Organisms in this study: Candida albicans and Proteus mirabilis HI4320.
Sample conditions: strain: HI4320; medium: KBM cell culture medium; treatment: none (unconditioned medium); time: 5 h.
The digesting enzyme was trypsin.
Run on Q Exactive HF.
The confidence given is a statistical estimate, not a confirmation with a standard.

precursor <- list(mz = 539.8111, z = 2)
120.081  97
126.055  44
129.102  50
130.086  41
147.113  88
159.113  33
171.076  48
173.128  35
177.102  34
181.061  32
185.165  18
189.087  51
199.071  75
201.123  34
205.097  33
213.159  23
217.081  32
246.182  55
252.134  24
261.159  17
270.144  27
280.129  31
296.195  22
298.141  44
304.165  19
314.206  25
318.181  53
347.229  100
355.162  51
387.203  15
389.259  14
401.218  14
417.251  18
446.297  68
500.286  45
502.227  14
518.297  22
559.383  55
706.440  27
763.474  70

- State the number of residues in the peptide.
  10 residues long.

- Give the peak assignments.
  147.11 -> y1 +K | 246.18 -> y2 +V | 347.23 -> y3 +T | 446.30 -> y4 +V | 559.38 -> y5 +L | 706.44 -> y6 +F | 763.47 -> y7 +G | 217.08 -> b2 +ES | 129.10 -> y1-H2O | 130.09 -> y1-NH3 | 199.07 -> b2-H2O | 298.14 -> b3-H2O | 355.16 -> b4-H2O | 502.23 -> b5-H2O | 189.09 -> a2 | 173.13 -> internal VT-CO | 177.10 -> internal GF-CO | 185.17 -> internal LV-CO | 201.12 -> internal VT | 205.10 -> internal GF | 213.16 -> internal LV | 261.16 -> internal FL | 296.20 -> internal LVT-H2O | 304.17 -> internal VGF | 314.21 -> internal LVT | 318.18 -> internal GFL | 417.25 -> internal VGFL | 120.08 -> imm. F

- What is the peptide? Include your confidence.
  1. ESVGFLVTVK	secure

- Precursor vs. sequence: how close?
  Taking 539.8108 as the calculated m/z, the error equals +0.6 ppm.

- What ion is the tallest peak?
  It is y3 at m/z 347.229: the last 3 residues (TVK), charge 1+.

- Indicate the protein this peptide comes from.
  Dihydrolipoyllysine-residue succinyltransferase component of 2-oxoglutarate dehydrogenase complex (sucB, B4ESR0, Proteus mirabilis), residues 380 to 389.